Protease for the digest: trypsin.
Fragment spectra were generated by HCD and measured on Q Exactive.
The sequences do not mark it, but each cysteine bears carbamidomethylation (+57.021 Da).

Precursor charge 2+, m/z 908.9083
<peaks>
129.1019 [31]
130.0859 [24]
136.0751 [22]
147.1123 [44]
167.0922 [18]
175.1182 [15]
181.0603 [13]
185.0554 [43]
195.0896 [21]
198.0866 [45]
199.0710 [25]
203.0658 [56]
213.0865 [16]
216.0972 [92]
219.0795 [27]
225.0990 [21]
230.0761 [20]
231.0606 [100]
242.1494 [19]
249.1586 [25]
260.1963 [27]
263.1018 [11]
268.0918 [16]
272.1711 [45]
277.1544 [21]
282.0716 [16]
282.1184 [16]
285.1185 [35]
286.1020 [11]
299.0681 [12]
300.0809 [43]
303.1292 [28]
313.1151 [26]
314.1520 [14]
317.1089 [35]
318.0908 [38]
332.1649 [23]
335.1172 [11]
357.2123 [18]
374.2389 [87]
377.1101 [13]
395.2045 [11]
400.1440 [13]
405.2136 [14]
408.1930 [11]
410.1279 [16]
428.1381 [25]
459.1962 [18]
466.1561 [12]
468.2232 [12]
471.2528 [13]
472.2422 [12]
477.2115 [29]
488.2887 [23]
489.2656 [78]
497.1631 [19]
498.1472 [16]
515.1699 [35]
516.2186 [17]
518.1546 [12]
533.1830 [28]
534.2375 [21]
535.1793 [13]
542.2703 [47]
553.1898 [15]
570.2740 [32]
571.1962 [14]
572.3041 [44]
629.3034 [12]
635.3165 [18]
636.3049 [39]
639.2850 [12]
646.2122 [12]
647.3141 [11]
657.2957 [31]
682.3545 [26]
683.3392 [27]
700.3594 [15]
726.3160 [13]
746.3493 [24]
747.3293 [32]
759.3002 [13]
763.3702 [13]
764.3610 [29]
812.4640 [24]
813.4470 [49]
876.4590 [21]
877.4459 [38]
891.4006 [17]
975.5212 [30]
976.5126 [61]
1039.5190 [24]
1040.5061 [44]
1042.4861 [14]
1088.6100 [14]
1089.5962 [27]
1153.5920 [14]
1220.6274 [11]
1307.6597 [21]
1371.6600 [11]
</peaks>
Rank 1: DDSESMLYLQM[+15.9949]NNLK
P(correct): 99%
Chemical formula: C75H121N19O29S2; Monoisotopic mass: 1815.8019 Da; Mass error: +0.1 ppm; Intensity explained: 29%; Backbone bonds with an ion: 9 of 14; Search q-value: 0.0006; Observed mass: 1815.802 Da; Order not shown by the fragments: E4-L7, M11-N12
Peak assignments:
| m/z | ion |
|---|---|
| 129.1019 | y_1-H2O |
| 130.0859 | y_1-NH3 |
| 136.0751 | immonium Y |
| 147.1123 | y_1 |
| 203.0658 | a_2 |
| 231.0606 | b_2 |
| 260.1963 | y_2 |
| 300.0809 | b_3-H2O |
| 314.1520 | internal SML-H2O |
| 318.0908 | b_3 |
| 332.1649 | internal SML |
| 357.2123 | y_3-NH3 |
| 374.2389 | y_3 |
| 405.2136 | internal YLQ |
| 408.1930 | internal MLY |
| 471.2528 | y_4-NH3 |
| 635.3165 | y_5 |
| 746.3493 | y_6-NH3 |
| 763.3702 | y_6 |
| 812.4640 | y_7-CH4SO |
| 876.4590 | y_7 |
| 975.5212 | y_8-CH4SO |
| 1039.5190 | y_8 |
| 1088.6100 | y_9-CH4SO |